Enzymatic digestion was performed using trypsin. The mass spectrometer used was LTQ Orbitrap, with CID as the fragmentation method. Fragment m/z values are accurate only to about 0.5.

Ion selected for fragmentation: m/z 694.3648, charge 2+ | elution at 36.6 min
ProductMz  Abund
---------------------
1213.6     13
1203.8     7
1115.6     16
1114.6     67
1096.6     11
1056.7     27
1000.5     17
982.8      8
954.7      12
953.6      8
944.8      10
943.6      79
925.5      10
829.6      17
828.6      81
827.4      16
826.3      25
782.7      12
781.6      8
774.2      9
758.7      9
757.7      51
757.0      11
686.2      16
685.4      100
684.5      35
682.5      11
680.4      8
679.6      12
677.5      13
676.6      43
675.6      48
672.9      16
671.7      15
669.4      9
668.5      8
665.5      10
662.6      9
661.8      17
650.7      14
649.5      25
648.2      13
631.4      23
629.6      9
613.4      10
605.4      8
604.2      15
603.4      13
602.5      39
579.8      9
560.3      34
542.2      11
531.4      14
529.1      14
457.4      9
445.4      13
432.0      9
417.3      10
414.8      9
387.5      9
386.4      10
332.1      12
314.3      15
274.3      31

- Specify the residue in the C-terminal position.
  It is arginine (R).

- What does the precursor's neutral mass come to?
  The m/z less the proton mass (1.00728), all multiplied by 2, is 1386.715 Da.

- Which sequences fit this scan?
  - SPFLDAPEKEVR	99%

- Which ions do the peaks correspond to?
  {"y2": 274.3, "b3-18": 314.3, "b3": 332.1, "y7(2+)": 414.8, "a4": 417.3, "b4": 445.4, "y9(2+)": 529.1, "y4": 531.4, "b5": 560.3, "y10(2+)": 602.5, "b6-18": 613.4, "b6": 631.4, "prec-18(2+)": 685.4, "y6": 757.7, "y6 isotope": 758.7, "y7": 828.6, "y7 isotope": 829.6, "y8": 943.6, "y8 isotope": 944.8, "y9": 1056.7, "b10-18": 1096.6, "b10": 1114.6, "b10 isotope": 1115.6, "y10": 1203.8}

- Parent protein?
  protein-serine/threonine phosphatase (Tb05.30H13.1000, Q57V97), residues 133 to 144.

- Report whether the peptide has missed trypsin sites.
  The peptide has 1, after K9.

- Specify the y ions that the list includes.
  y2, y4, y6, y7, y8, y9 and y10.